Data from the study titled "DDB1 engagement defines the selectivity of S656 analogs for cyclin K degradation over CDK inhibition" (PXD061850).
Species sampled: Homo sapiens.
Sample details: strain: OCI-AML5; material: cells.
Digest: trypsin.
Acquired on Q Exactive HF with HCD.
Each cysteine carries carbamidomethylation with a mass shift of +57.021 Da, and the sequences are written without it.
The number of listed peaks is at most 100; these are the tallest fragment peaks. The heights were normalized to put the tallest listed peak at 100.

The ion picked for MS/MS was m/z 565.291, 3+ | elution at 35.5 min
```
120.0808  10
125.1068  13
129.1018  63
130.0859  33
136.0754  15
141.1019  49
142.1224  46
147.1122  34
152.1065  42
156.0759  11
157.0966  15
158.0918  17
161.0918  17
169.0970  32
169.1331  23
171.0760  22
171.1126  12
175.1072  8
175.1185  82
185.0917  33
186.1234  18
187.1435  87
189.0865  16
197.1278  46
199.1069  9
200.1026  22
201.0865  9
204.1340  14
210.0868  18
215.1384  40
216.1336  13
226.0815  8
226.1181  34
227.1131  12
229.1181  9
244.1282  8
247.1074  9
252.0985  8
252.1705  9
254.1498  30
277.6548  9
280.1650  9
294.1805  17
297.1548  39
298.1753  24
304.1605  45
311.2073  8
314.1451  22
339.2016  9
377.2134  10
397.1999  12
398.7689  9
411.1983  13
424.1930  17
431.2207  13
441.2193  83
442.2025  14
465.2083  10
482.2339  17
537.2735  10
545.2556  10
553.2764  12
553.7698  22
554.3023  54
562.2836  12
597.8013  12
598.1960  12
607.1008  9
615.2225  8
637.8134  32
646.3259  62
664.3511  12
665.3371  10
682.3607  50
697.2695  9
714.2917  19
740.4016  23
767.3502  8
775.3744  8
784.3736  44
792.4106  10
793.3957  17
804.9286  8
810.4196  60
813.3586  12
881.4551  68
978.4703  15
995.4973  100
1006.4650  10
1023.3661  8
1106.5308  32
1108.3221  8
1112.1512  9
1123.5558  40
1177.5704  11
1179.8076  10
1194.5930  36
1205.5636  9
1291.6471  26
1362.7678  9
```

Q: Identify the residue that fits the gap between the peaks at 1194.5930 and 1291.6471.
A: Observed difference: 97.0541. Matching residue: proline (P). Residue mass: 97.0528.

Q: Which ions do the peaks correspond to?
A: 175.1185 y1 +R, 304.1605 y2 +E, 441.2193 y3 +H, 554.3023 y4 +L, 277.6548 y4 2+, 682.3607 y5 +Q, 810.4196 y6 +Q, 881.4551 y7 +A, 995.4973 y8 +N, 1123.5558 y9 +Q, 562.2836 y9 2+, 1194.5930 y10 +A, 597.8013 y10 2+, 1291.6471 y11 +P, 646.3259 y11 2+, 215.1384 b2 +LT, 158.0918 y1-NH3, 424.1930 y3-NH3, 537.2735 y4-NH3, 664.3511 y5-H2O, 665.3371 y5-NH3, 792.4106 y6-H2O, 793.3957 y6-NH3, 397.1999 y6-NH3 2+, 978.4703 y8-NH3, 1106.5308 y9-NH3, 553.2764 y9-H2O 2+, 553.7698 y9-NH3 2+, 1177.5704 y10-NH3, 637.8134 y11-NH3 2+, 197.1278 b2-H2O, 298.1753 b3-H2O, 187.1435 a2, 141.1019 internal-PA-CO, 157.0966 internal-SP-CO, 161.0918 internal-TS-CO, 169.0970 internal-PA, 171.0760 internal-TS-H2O, 185.0917 internal-SP, 189.0865 internal-TS, 200.1026 internal-AQ, 297.1548 internal-PAQ, 314.1451 internal-AQN, 411.1983 internal-PAQN, 442.2025 internal-QNAQ, 482.2339 internal-PAQNA

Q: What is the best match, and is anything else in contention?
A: LTTSPAQNAQQLHER (prob. 0.99)

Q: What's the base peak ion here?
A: The m/z 995.4973 peak is y8, meaning the last 8 residues (NAQQLHER), charge 1+.